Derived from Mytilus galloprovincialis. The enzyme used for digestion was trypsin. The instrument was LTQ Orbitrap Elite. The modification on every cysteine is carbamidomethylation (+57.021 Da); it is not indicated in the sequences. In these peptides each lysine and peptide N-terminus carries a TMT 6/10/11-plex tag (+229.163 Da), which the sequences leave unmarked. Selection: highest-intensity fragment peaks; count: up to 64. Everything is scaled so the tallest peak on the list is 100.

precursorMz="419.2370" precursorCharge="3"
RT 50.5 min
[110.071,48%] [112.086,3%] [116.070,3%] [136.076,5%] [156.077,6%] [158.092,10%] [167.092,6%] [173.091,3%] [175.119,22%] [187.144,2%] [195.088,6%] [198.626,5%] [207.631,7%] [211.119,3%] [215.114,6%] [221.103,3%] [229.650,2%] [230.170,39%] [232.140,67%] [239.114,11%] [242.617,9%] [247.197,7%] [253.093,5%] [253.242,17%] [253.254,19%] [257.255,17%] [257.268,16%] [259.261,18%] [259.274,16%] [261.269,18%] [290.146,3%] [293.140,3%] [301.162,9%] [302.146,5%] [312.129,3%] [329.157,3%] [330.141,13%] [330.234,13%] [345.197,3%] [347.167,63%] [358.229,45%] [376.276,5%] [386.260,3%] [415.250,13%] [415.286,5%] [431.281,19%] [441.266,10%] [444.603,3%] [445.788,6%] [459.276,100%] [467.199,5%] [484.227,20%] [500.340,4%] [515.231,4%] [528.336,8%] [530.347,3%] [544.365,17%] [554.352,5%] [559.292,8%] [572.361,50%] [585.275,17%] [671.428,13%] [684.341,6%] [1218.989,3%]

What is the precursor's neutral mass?
1254.689 Da, from (m/z − 1.00728) × 3.

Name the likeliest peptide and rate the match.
{"QTLVTHN[Deamidated]GR": "firm"}

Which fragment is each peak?
459.276 = b2, 232.140 = y2, 347.167 = y3, 572.361 = b3, 110.071 = imm(H), 358.229 = b1, 230.170 = cleaved tag, 175.119 = y1, 484.227 = y4, 431.281 = a2, 585.275 = y5, 544.365 = a3, 330.141 = y3-NH3, 671.428 = b4, 330.234 = a1, 239.114 = internal-TH, 158.092 = y1-NH3, 441.266 = b2-H2O, 242.617 = y4^2+, 684.341 = y6, 215.114 = y2-NH3, 467.199 = y4-NH3, 554.352 = b3-H2O, 253.093 = internal-HN[Deamidated], 112.086 = imm(R-NH3), 329.157 = y3-H2O, 221.103 = internal-TH-H2O, 211.119 = internal-TH-CO, 293.140 = y5^2+

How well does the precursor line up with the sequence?
The theoretical value, m/z 419.2367, yields a relative error of +0.7 ppm.

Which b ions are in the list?
b1, b2, b3 and b4.

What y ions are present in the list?
y1, y2, y3, y4, y5 and y6.

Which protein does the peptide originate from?
Chloride channel protein (MGAL_10B026261, A0A8B6CH10), residues 786 to 794; number of other genes with the same peptide: 2.